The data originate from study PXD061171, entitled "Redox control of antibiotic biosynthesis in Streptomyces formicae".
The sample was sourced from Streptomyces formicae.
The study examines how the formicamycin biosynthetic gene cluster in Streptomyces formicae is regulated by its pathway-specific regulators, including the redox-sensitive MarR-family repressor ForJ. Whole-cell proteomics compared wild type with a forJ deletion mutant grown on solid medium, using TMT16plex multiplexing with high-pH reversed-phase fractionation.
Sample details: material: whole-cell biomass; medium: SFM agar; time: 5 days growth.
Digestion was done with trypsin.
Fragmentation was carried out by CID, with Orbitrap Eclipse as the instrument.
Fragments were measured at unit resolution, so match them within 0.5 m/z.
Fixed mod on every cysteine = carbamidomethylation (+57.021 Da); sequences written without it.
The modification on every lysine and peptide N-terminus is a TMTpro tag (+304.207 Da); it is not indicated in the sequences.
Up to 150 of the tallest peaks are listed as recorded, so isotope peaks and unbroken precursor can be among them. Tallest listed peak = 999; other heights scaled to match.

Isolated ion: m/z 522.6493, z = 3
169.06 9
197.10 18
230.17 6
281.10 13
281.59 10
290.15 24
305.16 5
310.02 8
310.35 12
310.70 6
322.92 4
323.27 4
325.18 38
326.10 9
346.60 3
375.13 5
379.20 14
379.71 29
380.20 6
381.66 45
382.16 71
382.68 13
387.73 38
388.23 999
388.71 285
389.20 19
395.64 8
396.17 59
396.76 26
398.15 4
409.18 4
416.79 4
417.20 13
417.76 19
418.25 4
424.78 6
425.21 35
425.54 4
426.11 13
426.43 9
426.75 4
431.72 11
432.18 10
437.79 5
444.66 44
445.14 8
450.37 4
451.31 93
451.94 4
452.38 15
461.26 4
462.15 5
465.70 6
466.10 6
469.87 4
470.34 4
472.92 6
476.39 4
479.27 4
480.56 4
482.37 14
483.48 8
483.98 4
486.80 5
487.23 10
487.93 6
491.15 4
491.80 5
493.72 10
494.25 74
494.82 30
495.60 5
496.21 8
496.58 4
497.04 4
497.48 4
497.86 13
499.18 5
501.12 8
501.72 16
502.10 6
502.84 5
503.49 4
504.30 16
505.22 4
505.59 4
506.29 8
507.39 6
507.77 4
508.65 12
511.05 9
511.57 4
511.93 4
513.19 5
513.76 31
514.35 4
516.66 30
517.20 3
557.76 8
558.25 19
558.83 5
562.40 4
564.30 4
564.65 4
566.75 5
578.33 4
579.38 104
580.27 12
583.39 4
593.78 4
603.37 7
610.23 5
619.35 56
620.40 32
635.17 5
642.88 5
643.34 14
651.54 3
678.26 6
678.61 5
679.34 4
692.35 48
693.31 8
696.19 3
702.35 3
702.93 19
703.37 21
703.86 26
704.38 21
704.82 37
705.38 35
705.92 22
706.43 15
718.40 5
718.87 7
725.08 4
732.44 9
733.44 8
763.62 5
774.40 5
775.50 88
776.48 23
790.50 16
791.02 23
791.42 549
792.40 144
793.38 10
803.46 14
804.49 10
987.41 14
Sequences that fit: {"CLGGVPVQK": "99%"}
PTMs: only the fixed ones
Molecular formula: C57[13C]14H122N14[15N]4O18S
Theoretical neutral mass: 1564.9256 Da
Precursor mass error: +0.3 ppm
Bond coverage: 5 of 8
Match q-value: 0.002
Source protein: Secreted subtilisin-like protease (KY5_1732, A0A291Q4P7)
Precursor neutral mass: 1564.926 Da
Ions assigned: 388.23 [y4 2+] | 791.42 [b5] | 792.40 [b5 isotope] | 579.38 [y2] | 451.31 [y1] | 775.50 [y4] | 494.25 [b7 2+] | 396.17 [b5 2+] | 692.35 [b4] | 444.66 [b6 2+] | 516.66 [precursor-H2O 3+] | 776.48 [y4 isotope] | 580.27 [y2 isotope] | 693.31 [b4 isotope]